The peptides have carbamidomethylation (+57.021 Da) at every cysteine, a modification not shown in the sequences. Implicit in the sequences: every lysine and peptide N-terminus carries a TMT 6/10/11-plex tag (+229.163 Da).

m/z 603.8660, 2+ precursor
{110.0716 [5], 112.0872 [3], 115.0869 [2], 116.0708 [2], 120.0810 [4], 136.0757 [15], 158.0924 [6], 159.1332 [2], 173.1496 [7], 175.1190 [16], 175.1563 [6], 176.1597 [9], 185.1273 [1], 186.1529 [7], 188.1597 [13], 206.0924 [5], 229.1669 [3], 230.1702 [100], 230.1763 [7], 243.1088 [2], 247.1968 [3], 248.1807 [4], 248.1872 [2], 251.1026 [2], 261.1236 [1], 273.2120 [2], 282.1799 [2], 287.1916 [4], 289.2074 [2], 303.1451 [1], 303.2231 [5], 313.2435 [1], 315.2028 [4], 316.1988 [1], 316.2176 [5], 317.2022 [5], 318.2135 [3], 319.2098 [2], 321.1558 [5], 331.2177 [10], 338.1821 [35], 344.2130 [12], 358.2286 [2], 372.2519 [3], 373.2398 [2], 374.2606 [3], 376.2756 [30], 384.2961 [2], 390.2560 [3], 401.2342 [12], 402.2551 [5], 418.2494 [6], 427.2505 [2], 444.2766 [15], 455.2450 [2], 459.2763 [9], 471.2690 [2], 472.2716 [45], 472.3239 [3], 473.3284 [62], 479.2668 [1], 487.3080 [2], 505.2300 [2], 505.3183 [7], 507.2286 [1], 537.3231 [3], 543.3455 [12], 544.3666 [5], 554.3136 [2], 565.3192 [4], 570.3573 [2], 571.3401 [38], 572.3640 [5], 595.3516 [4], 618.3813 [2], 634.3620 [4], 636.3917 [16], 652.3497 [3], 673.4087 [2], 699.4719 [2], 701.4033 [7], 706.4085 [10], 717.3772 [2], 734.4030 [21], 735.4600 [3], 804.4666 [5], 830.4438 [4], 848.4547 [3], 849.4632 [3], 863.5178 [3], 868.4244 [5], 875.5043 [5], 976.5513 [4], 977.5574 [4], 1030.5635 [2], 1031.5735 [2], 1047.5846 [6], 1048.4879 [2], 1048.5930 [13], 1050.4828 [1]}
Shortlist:
  NGAVYPK (prob. 99%)
Mods: only the fixed ones
Explained intensity: 55%
Backbone bonds with an ion: 6 of 6
Organism: Homo sapiens
Precursor neutral mass: 1205.717 Da
Fragment annotation: {"Imm-Y": 136.0757, "cleaved tag": 230.1702, "a1": 316.2176, "b1": 344.2130, "a2": 373.2398, "y1": 376.2756, "b2": 401.2342, "a3": 444.2766, "b3-NH3": 455.2450, "b3": 472.2716, "y2": 473.3284, "a4": 543.3455, "b4-NH3": 554.3136, "b4": 571.3401, "precursor-NH3++": 595.3516, "y3-H2O": 618.3813, "y3": 636.3917, "a5": 706.4085, "b5-NH3": 717.3772, "b5": 734.4030, "y4": 735.4600, "y6": 863.5178}

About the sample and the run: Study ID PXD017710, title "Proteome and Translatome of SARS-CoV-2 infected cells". Sample origin: Homo sapiens. Experimental condition: run type: fraction series; material: cells; fraction: 4. For digestion, trypsin was used. Which instrument and fragmentation? Q Exactive HF and HCD.